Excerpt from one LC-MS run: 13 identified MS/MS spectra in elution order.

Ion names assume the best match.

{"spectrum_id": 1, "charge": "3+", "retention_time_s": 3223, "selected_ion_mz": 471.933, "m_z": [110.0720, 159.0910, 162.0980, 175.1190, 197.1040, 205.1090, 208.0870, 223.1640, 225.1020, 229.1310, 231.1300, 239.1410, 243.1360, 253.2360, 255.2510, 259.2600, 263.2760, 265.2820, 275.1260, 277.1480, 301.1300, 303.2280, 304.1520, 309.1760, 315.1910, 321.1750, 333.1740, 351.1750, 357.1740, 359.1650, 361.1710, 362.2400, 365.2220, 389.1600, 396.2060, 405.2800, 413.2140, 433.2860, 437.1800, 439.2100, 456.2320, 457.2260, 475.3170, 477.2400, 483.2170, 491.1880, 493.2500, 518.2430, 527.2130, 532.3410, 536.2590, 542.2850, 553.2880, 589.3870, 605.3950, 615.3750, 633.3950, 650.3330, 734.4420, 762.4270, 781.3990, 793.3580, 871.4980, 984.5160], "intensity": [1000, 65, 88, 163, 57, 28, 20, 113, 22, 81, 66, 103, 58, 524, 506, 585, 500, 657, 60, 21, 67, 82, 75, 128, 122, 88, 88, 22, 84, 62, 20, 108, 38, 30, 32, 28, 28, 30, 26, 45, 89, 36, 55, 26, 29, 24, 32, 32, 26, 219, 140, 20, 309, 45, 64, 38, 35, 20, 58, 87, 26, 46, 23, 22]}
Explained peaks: {"175.1190": "y1 +R", "456.2320": "y4 +GSH", "553.2880": "y5 +P", "277.1480": "y5(2+)", "781.3990": "y7 +EV", "362.2400": "b1 +[TMTpro]-G", "475.3170": "b2 +L", "532.3410": "b3 +G", "633.3950": "b4 +T", "762.4270": "b5 +E", "439.2100": "y4-17", "536.2590": "y5-17", "615.3750": "b4-18", "605.3950": "a4", "734.4420": "a5", "110.0720": "imm(H)"}
Matches:
1. [TMTpro]-GLGTEVPGSHR - almost certain
Elemental formula: C54[13C]7H101N17[15N]2O19
Neutral mass: 1412.777 Da
Residues whose order the peaks leave open: G8-H10

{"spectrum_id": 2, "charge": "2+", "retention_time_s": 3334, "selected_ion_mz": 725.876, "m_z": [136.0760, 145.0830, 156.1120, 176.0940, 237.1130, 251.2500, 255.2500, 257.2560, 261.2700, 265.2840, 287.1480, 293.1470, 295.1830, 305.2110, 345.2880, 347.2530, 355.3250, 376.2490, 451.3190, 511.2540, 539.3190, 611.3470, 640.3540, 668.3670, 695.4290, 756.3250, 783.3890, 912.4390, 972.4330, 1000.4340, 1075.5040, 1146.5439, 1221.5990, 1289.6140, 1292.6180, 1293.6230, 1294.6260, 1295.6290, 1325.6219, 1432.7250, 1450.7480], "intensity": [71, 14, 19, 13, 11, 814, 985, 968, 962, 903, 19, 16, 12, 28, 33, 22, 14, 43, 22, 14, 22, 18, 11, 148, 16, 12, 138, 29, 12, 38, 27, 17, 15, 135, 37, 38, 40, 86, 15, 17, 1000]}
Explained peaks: {"451.3190": "y1 +K[TMTpro]", "611.3470": "y2 +C[Carbamidomethyl]", "912.4390": "y5 +EDG", "1075.5040": "y6 +Y", "376.2490": "b1 +[TMTpro]-A", "539.3190": "b2 +Y", "668.3670": "b3 +E", "783.3890": "b4 +D", "1000.4340": "b6 +GC[Carbamidomethyl]", "640.3540": "a3", "972.4330": "a6", "1450.7480": "precursor", "136.0760": "imm(Y)", "305.2110": "intact tag"}
Matches:
1. [TMTpro]-AYEDGC[Carbamidomethyl]K[TMTpro] - highly likely
Elemental formula: C50[13C]14H101N11[15N]4O20S
Neutral mass: 1449.737 Da
Residues whose order the peaks leave open: none

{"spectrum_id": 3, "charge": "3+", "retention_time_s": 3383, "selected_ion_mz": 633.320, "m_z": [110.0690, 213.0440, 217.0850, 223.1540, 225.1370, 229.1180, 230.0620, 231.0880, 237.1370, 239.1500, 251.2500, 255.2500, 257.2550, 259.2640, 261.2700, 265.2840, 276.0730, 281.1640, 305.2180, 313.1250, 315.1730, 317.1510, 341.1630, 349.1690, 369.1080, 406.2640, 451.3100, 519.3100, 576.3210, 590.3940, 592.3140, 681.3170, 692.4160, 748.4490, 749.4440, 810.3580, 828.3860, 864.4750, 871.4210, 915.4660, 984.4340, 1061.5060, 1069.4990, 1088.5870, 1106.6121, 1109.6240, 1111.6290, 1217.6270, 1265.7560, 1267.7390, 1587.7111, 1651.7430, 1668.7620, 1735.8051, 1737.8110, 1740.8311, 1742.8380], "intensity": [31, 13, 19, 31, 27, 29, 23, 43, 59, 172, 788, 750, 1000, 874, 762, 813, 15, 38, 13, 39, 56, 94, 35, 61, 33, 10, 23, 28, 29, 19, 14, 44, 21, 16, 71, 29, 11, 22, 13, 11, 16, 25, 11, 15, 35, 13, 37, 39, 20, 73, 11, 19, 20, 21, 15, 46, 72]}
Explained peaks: {"1088.5870": "y6", "1217.6270": "y7 +E", "406.2640": "b1 +[TMTpro]-T", "681.3170": "b3 +C[Carbamidomethyl]D", "810.3580": "b4 +E", "984.4340": "b6 +SS", "590.3940": "y2-17", "749.4440": "y3-18"}
Matches:
1. [TMTpro]-TC[Carbamidomethyl]DESSFC[Carbamidomethyl]K[TMTpro]R - highly likely
Elemental formula: C66[13C]14H130N18[15N]4O26S2
Neutral mass: 1896.938 Da
Residues whose order the peaks leave open: C2-D3, F7-R10

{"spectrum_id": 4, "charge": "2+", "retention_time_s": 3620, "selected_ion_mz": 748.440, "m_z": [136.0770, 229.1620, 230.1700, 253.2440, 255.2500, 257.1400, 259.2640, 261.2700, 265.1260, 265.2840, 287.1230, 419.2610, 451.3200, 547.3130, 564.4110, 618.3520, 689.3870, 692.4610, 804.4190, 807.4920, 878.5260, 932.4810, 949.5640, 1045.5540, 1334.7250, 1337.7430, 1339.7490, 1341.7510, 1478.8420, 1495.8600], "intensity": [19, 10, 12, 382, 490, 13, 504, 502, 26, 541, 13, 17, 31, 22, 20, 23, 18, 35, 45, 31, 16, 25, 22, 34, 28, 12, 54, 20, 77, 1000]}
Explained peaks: {"451.3200": "y1 +K[TMTpro]", "564.4110": "y2 +I", "692.4610": "y3 +Q", "807.4920": "y4 +D", "878.5260": "y5 +A", "949.5640": "y6 +A", "419.2610": "b1 +[TMTpro]-N", "547.3130": "b2 +Q", "618.3520": "b3 +A", "689.3870": "b4 +A", "804.4190": "b5 +D", "932.4810": "b6 +Q", "1045.5540": "b7 +I"}
Matches:
1. [TMTpro]-NQAADQIK[TMTpro] - highly likely
Elemental formula: C52[13C]14H112N14[15N]4O20
Neutral mass: 1494.865 Da
Residues whose order the peaks leave open: none

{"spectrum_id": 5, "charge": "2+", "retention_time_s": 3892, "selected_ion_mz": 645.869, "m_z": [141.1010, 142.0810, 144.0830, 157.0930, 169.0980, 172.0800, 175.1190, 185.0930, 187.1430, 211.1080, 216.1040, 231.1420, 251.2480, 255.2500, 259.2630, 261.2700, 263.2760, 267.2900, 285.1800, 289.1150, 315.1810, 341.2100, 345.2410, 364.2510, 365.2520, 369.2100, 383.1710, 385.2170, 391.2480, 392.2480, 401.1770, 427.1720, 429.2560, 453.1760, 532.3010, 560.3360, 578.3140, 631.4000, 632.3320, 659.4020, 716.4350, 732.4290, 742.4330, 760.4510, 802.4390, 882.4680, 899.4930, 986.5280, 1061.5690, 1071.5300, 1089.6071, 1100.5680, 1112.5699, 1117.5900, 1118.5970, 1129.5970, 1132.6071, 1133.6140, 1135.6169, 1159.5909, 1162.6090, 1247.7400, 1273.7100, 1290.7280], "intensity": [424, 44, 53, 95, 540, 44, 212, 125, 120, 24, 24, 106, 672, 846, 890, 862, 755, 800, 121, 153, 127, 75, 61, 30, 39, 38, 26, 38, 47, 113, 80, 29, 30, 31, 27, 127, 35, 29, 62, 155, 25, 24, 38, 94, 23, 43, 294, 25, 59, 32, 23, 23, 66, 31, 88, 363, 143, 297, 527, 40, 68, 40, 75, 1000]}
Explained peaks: {"175.1190": "y1 +R", "632.3320": "y5", "802.4390": "y7 +AV", "899.4930": "y8 +P", "392.2480": "b1 +[TMTpro]-S", "560.3360": "b3 +PA", "659.4020": "b4 +V", "760.4510": "b5 +T", "401.1770": "y3-17", "882.4680": "y8-17", "742.4330": "b5-18", "364.2510": "a1", "1290.7280": "precursor"}
Matches:
1. [TMTpro]-SPAVTLNER - highly likely
Elemental formula: C49[13C]7H96N14[15N]2O18
Neutral mass: 1289.723 Da
Residues whose order the peaks leave open: L6-E8

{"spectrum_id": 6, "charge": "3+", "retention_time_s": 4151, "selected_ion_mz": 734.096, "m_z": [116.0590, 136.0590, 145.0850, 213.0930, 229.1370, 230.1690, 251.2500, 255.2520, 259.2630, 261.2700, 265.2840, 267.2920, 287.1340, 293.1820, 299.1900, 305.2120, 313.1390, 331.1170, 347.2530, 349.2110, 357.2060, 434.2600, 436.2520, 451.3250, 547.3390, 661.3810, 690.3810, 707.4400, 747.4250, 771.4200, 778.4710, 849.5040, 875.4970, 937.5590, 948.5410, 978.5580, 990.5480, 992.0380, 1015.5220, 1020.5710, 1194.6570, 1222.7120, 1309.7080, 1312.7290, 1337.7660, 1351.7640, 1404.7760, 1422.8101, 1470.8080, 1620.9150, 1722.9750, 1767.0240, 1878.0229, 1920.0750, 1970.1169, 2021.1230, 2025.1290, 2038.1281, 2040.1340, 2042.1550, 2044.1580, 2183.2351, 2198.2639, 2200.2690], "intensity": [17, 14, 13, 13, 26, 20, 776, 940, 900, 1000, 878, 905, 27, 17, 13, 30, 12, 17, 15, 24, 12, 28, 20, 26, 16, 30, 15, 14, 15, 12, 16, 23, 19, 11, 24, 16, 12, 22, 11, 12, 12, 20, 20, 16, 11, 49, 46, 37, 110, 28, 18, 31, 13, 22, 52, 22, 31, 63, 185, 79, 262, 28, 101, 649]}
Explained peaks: {"451.3250": "y1 +K[TMTpro]", "707.4400": "y3 +QQ", "778.4710": "y4 +A", "849.5040": "y5 +A", "978.5580": "y6 +E", "1767.0240": "y10", "434.2600": "b1 +[TMTpro]-E", "547.3390": "b2 +L", "661.3810": "b3 +N", "1222.7120": "b5 +K[TMTpro]E", "1351.7640": "b6 +E", "1422.8101": "b7 +A", "747.4250": "b8(2+) +A", "875.4970": "b10(2+) +QQ", "1404.7760": "b7-18", "2200.2690": "precursor", "305.2120": "intact tag"}
Matches:
1. [TMTpro]-ELNK[TMTpro]EEAAQQK[TMTpro] - highly likely
Elemental formula: C77[13C]21H165N19[15N]6O30
Neutral mass: 2199.266 Da
Residues whose order the peaks leave open: K4-E5

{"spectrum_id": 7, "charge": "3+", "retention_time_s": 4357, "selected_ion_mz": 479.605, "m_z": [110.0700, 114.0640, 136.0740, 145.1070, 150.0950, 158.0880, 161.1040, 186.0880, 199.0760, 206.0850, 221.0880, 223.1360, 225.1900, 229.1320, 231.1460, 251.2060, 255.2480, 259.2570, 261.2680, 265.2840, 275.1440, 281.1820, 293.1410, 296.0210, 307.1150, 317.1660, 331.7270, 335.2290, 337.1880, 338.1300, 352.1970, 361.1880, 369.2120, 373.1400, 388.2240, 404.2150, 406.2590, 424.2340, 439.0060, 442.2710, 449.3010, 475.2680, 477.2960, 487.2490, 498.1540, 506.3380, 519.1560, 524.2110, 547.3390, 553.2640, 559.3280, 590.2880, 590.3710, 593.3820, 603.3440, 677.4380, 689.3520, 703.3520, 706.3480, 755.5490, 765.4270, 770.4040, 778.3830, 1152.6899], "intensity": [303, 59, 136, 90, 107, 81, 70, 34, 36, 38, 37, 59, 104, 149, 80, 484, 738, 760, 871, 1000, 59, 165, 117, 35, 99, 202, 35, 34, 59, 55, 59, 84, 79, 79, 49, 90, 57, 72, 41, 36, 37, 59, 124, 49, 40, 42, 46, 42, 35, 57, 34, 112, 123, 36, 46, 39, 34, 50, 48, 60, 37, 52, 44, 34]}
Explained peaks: {"590.2880": "y5", "689.3520": "y6 +V", "406.2590": "b1 +[TMTpro]-T", "477.2960": "b2 +A", "449.3010": "a2"}
Matches:
1. [TMTpro]-TALSAVDATQR - highly likely
Elemental formula: C54[13C]7H106N16[15N]2O21
Neutral mass: 1435.793 Da
Residues whose order the peaks leave open: L3-A5, D7-R11

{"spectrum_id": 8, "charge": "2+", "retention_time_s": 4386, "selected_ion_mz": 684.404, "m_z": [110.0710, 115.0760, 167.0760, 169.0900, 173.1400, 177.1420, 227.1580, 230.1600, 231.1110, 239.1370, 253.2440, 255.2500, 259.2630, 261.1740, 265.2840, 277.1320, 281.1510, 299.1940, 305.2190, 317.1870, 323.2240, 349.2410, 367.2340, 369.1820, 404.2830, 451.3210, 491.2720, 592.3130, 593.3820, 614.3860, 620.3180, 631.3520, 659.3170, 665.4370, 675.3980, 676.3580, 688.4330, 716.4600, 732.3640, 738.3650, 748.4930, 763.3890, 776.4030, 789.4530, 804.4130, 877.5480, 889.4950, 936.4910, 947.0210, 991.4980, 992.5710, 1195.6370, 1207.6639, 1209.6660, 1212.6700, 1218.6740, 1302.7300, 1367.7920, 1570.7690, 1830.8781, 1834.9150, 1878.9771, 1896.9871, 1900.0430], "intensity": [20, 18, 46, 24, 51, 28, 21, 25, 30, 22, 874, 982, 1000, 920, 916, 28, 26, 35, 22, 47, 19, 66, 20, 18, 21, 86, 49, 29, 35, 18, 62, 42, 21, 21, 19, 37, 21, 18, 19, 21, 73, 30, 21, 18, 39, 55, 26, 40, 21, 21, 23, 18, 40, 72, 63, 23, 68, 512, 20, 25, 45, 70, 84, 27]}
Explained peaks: {"451.3210": "y1 +K[TMTpro]", "748.4930": "y4 +PSL", "877.5480": "y5 +E", "992.5710": "y6 +D", "491.2720": "b2 +[TMTpro]-AD", "620.3180": "b3 +E", "804.4130": "b5 +PS", "675.3980": "precursor-18(2+)"}
Matches:
1. [TMTpro]-ADEPSLK[TMTpro] - highly likely
Elemental formula: C48[13C]14H104N10[15N]4O19
Neutral mass: 1366.793 Da
Residues whose order the peaks leave open: P4-S5

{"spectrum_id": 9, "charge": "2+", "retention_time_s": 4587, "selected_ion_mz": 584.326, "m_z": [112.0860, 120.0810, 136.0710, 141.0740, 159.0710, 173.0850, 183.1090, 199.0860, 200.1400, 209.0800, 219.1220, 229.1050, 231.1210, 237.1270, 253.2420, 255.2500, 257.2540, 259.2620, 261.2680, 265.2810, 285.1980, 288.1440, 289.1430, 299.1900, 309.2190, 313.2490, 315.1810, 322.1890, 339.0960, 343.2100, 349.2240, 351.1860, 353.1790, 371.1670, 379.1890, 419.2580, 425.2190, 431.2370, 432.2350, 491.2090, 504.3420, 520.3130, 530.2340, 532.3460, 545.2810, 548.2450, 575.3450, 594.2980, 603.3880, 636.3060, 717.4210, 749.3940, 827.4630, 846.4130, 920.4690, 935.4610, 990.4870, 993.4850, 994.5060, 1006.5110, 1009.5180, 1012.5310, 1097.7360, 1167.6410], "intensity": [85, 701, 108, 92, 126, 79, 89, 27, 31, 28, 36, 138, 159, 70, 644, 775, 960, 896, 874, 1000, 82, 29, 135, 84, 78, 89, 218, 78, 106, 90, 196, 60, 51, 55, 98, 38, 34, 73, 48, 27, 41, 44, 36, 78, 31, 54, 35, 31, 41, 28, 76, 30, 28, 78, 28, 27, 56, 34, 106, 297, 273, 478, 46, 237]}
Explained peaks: {"322.1890": "y2 +FR", "636.3060": "y5 +ANE", "749.3940": "y6 +L", "419.2580": "b1 +[TMTpro]-N", "532.3460": "b2 +L", "603.3880": "b3 +A", "717.4210": "b4 +N", "548.2450": "y4-17", "504.3420": "a2", "1167.6410": "precursor", "112.0860": "imm(R-17)", "120.0810": "imm(F)"}
Matches:
1. [TMTpro]-NLANEFR - highly likely
Elemental formula: C45[13C]7H83N13[15N]2O15
Neutral mass: 1166.637 Da
Residues whose order the peaks leave open: F6-R7

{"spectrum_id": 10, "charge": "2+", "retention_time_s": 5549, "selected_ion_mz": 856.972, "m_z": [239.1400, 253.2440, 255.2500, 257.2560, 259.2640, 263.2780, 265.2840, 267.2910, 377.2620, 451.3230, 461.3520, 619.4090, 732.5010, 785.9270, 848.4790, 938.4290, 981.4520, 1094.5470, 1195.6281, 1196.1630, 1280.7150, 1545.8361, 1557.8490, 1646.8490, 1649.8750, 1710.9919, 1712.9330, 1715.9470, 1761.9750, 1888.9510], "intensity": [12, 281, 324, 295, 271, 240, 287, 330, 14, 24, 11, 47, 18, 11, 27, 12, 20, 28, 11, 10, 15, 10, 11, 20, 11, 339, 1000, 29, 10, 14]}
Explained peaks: {"451.3230": "y1 +K[TMTpro]", "619.4090": "y3 +PA", "732.5010": "y4 +L", "981.4520": "b6", "1094.5470": "b7 +L", "848.4790": "precursor-17(2+)"}
Matches:
1. [TMTpro]-MDTEEALPAK[TMTpro] - highly likely
Elemental formula: C62[13C]14H127N13[15N]4O24S
Neutral mass: 1711.929 Da
Residues whose order the peaks leave open: M1-A6, P8-A9

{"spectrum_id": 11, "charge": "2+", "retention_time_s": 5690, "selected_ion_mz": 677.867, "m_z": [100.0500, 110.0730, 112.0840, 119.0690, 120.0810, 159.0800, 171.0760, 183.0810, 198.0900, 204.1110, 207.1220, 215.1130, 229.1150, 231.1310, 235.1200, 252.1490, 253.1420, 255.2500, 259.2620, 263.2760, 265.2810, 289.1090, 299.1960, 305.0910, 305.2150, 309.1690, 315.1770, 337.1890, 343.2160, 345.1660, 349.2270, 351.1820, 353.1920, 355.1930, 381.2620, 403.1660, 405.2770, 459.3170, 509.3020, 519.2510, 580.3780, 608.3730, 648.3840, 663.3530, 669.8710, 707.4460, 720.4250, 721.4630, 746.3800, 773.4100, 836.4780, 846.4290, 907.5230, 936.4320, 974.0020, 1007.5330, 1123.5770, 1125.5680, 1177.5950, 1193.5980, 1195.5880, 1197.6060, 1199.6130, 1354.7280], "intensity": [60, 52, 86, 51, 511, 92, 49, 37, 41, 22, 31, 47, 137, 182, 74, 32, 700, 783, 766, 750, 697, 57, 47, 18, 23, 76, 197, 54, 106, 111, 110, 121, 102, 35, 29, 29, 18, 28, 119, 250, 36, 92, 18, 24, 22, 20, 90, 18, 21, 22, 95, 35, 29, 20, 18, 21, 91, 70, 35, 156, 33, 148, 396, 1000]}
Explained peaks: {"519.2510": "y5", "846.4290": "y8 +VLD", "509.3020": "b2 +[TMTpro]-GF", "608.3730": "b3 +V", "721.4630": "b4 +L", "836.4780": "b5 +D", "907.5230": "b6 +A", "1123.5770": "b8 +TD", "215.1130": "y2-17", "580.3780": "a3", "1354.7280": "precursor", "120.0810": "imm(F)", "305.2150": "intact tag"}
Matches:
1. [TMTpro]-GFVLDATDGR - highly likely
Elemental formula: C53[13C]7H96N14[15N]2O19
Neutral mass: 1353.719 Da
Residues whose order the peaks leave open: G1-F2, T7-D8, G9-R10

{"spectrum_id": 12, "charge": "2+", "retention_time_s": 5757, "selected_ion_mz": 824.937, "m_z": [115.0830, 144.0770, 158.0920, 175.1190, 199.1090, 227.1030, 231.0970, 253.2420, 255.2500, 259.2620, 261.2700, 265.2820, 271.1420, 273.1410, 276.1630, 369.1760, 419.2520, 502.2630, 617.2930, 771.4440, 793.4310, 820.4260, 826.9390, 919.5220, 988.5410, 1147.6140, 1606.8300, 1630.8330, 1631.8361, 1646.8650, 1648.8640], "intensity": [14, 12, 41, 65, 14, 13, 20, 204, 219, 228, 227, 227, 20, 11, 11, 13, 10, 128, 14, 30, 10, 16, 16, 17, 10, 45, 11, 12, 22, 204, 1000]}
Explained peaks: {"175.1190": "y1 +R", "276.1630": "y2 +T", "502.2630": "y4 +PE", "617.2930": "y5 +D", "419.2520": "b1 +[TMTpro]-N", "820.4260": "b4 +C[Carbamidomethyl]LQ", "1147.6140": "b7 +VLD", "158.0920": "y1-17", "1648.8640": "precursor"}
Matches:
1. [TMTpro]-NC[Carbamidomethyl]LQVLDPETR - highly likely
Elemental formula: C63[13C]7H118N18[15N]2O23S
Neutral mass: 1647.859 Da
Residues whose order the peaks leave open: C2-Q4, V5-L6, P8-E9

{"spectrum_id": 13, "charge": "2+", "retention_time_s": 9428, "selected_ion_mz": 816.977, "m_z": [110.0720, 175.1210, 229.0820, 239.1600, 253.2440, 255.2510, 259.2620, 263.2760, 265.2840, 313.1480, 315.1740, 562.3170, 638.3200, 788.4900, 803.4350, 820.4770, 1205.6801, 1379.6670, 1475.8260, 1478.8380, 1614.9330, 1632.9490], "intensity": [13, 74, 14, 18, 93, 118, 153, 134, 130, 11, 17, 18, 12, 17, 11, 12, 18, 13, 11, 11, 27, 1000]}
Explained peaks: {"175.1210": "y1 +R", "562.3170": "b2 +[TMTpro]-EQ", "788.4900": "b4 +LI", "1632.9490": "precursor"}
Matches:
1. [TMTpro]-EQLILESLLDR - highly likely
Elemental formula: C66[13C]7H126N16[15N]2O23
Neutral mass: 1631.939 Da
Residues whose order the peaks leave open: E1-Q2, L5-D10

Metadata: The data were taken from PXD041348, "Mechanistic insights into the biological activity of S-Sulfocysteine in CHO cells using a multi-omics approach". Species: Cricetulus griseus. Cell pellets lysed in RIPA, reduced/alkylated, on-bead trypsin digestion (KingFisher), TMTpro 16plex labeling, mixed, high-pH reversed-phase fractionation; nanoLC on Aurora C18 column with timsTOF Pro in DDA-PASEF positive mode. Recorded for this sample: run type: fraction series; strain: CHO-K1 GS; material: cells; extract: tryptic peptides, high pH reversed-phase fraction; fraction: fraction 2. Digestion enzyme: trypsin. The peptides were measured on timsTOF Pro.